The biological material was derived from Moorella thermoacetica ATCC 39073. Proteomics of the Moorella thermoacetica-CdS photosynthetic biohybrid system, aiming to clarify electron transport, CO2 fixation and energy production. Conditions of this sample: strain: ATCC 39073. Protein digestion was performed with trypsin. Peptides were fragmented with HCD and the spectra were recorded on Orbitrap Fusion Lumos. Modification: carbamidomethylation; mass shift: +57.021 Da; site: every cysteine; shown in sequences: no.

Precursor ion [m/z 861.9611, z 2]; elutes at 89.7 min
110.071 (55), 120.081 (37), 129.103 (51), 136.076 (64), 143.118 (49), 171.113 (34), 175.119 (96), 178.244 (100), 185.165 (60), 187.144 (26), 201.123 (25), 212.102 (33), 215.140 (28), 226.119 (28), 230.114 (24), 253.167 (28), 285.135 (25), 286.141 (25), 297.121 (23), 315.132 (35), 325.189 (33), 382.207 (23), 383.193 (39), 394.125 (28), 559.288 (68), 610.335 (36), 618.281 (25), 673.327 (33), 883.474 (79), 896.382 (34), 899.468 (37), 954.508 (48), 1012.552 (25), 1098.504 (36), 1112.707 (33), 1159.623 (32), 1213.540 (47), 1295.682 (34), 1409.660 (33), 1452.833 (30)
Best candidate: QEGIIEVAPINPWEK (0.90)
Precursor error: +5.1 ppm; Share of listed intensity explained: 27%; Bonds covered: 6 of 14; From protein: RNA binding S1 (Moth_0352, Q2RLK3); Position in protein: 176-190; Residues the ladder does not order: Q1-G3, I5-V7, P9-I10, P12-K15
Fragment matches:
110.071 55 unassigned
120.081 37 unassigned
129.103 51 y1-H2O
136.076 64 unassigned
143.118 49 unassigned
171.113 34 unassigned
175.119 96 unassigned
178.244 100 unassigned
185.165 60 unassigned
187.144 26 unassigned
201.123 25 unassigned
212.102 33 unassigned
215.140 28 unassigned
226.119 28 unassigned
230.114 24 a2
253.167 28 unassigned
285.135 25 unassigned
286.141 25 unassigned
297.121 23 b3-H2O
315.132 35 b3
325.189 33 int PIN
382.207 23 unassigned
383.193 39 unassigned
394.125 28 unassigned
559.288 68 y4
610.335 36 unassigned
618.281 25 unassigned
673.327 33 y5
883.474 79 y7
896.382 34 unassigned
899.468 37 unassigned
954.508 48 y8
1012.552 25 unassigned
1098.504 36 unassigned
1112.707 33 unassigned
1159.623 32 unassigned
1213.540 47 unassigned
1295.682 34 y11
1409.660 33 unassigned
1452.833 30 unassigned